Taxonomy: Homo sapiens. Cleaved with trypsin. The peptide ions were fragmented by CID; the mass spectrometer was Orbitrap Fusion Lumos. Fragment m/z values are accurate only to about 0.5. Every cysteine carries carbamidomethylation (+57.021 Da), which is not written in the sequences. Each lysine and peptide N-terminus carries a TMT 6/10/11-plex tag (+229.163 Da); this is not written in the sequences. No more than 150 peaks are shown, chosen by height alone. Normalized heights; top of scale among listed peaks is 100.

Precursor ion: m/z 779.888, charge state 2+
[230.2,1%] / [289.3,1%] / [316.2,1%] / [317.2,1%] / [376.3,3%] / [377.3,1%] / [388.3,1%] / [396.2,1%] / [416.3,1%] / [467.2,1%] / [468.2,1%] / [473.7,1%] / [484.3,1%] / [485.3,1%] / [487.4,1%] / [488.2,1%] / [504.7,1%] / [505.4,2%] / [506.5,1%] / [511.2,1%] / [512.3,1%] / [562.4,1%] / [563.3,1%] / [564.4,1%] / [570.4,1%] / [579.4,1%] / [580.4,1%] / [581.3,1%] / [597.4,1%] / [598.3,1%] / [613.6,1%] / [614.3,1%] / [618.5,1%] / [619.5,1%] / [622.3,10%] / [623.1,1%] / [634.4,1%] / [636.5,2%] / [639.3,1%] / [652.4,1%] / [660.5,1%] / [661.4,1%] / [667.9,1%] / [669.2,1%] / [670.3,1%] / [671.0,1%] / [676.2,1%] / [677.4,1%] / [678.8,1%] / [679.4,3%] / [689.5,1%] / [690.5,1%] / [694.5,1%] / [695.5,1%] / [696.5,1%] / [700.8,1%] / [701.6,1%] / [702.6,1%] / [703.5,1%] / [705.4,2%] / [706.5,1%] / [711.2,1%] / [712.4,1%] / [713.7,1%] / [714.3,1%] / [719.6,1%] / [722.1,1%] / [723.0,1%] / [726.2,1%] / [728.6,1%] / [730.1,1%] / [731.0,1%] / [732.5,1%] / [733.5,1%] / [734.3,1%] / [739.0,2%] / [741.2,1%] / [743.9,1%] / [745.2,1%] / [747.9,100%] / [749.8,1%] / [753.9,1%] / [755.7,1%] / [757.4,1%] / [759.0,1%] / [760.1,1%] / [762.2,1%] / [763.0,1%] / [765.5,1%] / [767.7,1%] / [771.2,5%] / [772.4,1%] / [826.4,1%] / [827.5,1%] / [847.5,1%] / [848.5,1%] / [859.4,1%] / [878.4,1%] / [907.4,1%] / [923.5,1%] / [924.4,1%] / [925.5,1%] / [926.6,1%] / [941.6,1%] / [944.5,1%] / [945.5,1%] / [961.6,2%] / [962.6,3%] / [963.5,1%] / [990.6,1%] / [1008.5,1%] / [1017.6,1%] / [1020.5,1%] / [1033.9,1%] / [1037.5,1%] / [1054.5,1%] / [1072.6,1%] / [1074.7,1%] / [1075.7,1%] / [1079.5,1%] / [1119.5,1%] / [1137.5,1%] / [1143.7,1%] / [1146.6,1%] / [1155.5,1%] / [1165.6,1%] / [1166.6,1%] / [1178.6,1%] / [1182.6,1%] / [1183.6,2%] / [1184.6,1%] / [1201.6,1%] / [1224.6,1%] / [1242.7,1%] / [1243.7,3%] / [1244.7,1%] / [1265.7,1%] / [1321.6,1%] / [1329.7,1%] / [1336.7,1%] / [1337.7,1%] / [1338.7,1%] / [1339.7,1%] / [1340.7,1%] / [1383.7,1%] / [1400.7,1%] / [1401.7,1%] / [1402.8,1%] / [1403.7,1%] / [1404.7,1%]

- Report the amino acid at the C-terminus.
  Lysine (K)

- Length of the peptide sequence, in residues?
  9 residues in total.

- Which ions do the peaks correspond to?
  376.3 (y1), 505.4 (y2), 622.3 (y8(2+)), 771.2 (p-H2O(2+)), 377.3 (y1 iso1), 506.5 (y2 iso1)

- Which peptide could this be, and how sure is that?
  SVAM(+15.99)CEMEK
ID confidence: fairly confident, 85%
Alternative assignments: SVAMCEM(+15.99)EK, doubtful, 15%

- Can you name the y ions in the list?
  y1, y2 and y8.

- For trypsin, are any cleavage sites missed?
  None present.

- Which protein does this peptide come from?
  Rho-associated protein kinase 1 (ROCK1, Q13464), residues 710 to 718.